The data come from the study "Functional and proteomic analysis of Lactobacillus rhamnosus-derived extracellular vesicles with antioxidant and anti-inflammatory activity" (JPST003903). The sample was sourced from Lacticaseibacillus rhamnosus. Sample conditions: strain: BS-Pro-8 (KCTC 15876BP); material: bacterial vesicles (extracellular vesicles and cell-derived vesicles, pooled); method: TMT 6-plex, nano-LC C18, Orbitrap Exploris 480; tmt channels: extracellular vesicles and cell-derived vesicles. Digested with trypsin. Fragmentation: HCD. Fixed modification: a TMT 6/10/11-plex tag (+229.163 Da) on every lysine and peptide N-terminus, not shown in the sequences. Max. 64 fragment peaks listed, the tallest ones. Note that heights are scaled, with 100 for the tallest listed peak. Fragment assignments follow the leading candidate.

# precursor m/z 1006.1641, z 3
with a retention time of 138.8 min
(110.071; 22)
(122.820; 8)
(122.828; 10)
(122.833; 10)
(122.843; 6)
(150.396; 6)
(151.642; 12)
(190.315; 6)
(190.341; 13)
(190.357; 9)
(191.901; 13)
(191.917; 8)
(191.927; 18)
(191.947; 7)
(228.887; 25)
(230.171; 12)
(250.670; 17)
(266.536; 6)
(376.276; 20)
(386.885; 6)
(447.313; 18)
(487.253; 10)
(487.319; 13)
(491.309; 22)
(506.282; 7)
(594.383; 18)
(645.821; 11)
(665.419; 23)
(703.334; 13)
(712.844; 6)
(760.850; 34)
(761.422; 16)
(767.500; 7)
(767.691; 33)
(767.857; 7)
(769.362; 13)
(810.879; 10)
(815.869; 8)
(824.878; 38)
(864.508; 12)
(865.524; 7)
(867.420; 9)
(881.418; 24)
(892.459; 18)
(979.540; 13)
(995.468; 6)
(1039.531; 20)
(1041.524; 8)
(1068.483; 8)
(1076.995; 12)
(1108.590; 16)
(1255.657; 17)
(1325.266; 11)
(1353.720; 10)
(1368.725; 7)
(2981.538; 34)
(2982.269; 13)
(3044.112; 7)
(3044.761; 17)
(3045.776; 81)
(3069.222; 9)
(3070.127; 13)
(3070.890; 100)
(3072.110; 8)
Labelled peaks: y(1) (376.276), y(2) (447.313), y(3) (594.383), y(4) (665.419), y(6) (864.508), y(7) (979.540), y(8) (1108.590), y(9) (1255.657), b(2) (506.282), b(6) (892.459), b(7) (1039.531), b(9)++ (645.821), b(10)++ (703.334), b(11)++ (760.850), b(12)++ (824.878), b(13)++ (881.418), b(16)++ (1076.995), b(12)-H2O++ (815.869), b(16)-NH3++ (1068.483), H immonium (110.071), intact tag (230.171)
Proposed sequence: FEGTVEFHNDDQIFEDAQAFAK
P(correct): 0.99
Formula: C131[13C]8H200N30[15N]2O43
Calculated monoisotopic mass: 3015.4656 Da
Precursor mass error: +1.6 ppm
Bond coverage: 15 of 21
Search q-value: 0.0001
Taxon: Lacticaseibacillus rhamnosus
Observed mass: 3015.470 Da
Stretches of unproven order: F1-E2, G3-E6, H8-N9, A17-Q18